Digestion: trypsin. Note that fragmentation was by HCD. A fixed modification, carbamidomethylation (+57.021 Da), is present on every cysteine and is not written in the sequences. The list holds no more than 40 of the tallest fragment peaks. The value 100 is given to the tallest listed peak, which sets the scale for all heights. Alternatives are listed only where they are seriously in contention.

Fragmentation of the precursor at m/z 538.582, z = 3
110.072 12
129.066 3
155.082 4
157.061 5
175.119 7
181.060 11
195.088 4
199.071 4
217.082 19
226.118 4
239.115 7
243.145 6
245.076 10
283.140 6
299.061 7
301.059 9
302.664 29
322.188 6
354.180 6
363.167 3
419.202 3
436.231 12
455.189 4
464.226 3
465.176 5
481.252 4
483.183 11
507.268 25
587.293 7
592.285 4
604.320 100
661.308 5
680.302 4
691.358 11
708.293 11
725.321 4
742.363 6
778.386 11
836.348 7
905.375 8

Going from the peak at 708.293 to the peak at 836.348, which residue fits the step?
The gap comes to 128.055. The residue that fits is glutamine (Q), residue mass 128.059.

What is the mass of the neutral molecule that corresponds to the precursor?
1612.724 Da, found by subtracting 1.00728 from the m/z and multiplying the difference by 3.

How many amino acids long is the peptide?
Number of residues: 15.

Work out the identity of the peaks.
604.320 y5, 302.664 y5^2, 507.268 y4, 217.082 a2, 110.072 H immonium, 436.231 y3, 708.293 b7, 778.386 y7, 483.183 b4, 691.358 y6, 245.076 b2, 905.375 b9-H2O, 836.348 b8, 175.119 y1, 587.293 y5-NH3, 239.115 int(TH), 322.188 y2, 354.180 int(PGAQ), 283.140 int(PAN), 465.176 b4-H2O, 455.189 a4, 155.082 int(PG), 680.302 a7, 226.118 int(PGA), 419.202 y3-NH3, 129.066 int(GA)

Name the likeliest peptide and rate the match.
1. DETHPGAQSSPANFR - 99%

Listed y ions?
y1, y2, y3, y4, y5, y6 and y7.

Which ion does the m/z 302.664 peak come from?
The peak at m/z 302.664 is y5^2: the last 5 residues (PANFR), charge 2+.